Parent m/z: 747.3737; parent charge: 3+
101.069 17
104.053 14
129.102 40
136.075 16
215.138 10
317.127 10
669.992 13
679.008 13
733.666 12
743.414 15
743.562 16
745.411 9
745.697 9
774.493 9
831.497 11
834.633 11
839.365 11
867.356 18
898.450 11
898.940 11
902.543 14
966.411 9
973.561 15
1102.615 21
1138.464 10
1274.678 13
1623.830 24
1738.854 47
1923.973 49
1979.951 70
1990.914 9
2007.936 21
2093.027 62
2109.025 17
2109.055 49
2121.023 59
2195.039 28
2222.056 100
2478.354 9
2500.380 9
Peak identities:
| m/z | ion |
|---|---|
| 1979.951 | a19 |
| 2093.027 | a20 |
| 2121.023 | b20 |
| 1738.854 | y16 |
| 1623.830 | y15 |
| 1102.615 | y10 |
| 2007.936 | b19 |
| 867.356 | b8 |
| 101.069 | Q immonium |
| 136.075 | Y immonium |
| 973.561 | y9 |
| 104.053 | M immonium |
| 902.543 | y8 |
| 1274.678 | y12 |
| 839.365 | a8 |
| 317.127 | internal-MGQ |
| 1138.464 | b11 |
| 215.138 | y2-H2O |
| 1990.914 | b19-NH3 |
| 774.493 | y7 |
| 966.411 | b9 |
Potential peptides:
1. GMGQKDSYVGDEAQSKRGILT, probability 99%
PTMs: none | Chemical formula: C93H154N28O34S | Calculated mass: 2239.0903 Da | Matched intensity: 53% | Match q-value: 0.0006 | Residues whose order the peaks leave open: G1-K5, S7-Y8, G10-D11, S15-I19

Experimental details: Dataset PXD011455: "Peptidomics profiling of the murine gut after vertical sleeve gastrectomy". The specimen is from Mus musculus. Sample conditions: extract: 80% acetonitrile supernatant, HLB solid phase extraction, reduced and alkylated peptides. The peptides went into the measurement without being digested by a protease. Note that the instrument was Q Exactive.